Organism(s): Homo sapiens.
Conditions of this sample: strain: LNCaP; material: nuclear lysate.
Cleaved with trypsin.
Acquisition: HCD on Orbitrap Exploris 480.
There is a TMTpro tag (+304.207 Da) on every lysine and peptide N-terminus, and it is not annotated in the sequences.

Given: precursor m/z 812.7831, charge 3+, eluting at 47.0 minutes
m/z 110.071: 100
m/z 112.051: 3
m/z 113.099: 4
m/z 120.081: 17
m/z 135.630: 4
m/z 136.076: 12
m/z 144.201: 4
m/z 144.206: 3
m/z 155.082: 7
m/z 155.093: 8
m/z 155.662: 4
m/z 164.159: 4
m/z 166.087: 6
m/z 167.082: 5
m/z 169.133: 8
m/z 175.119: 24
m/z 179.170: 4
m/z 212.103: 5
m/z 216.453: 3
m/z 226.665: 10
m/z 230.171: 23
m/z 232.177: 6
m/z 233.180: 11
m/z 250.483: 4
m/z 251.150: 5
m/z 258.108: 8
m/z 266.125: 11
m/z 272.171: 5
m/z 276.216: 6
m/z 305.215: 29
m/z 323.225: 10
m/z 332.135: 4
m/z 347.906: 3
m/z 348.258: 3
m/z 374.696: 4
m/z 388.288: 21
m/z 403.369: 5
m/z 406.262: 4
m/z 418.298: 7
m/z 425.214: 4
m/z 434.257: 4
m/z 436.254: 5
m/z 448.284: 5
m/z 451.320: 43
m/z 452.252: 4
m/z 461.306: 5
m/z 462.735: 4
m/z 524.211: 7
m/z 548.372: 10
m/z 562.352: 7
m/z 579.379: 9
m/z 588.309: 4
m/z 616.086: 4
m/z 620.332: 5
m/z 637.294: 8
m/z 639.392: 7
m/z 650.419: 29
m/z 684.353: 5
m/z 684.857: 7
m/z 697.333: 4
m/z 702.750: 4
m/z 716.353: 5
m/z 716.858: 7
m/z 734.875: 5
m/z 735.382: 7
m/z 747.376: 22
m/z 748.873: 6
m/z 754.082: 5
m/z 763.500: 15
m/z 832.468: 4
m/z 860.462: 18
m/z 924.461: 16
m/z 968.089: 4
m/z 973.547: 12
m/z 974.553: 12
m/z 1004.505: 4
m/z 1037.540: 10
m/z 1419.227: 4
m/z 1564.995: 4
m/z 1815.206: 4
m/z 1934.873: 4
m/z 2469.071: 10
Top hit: MNM[+15.9949]NILHQEELIAQK, 0.70 or M[+15.9949]NMNILHQEELIAQK, 0.30
The peaks do not settle the modification site.
Peak annotations (best match):
  110.071 Imm-H
  305.215 intact tag
  436.254 b1
  451.320 y1
  524.211 internal HQEE
  562.352 y2-NH3
  579.379 y2
  650.419 y3
  697.333 b3
  716.353 b9²⁺
  716.858 b9²⁺+i
  747.376 b4-CH4SO
  763.500 y4
  860.462 b5-CH4SO
  924.461 b5
  973.547 b6-CH4SO
  974.553 b6-CH4SO+i
  1037.540 b6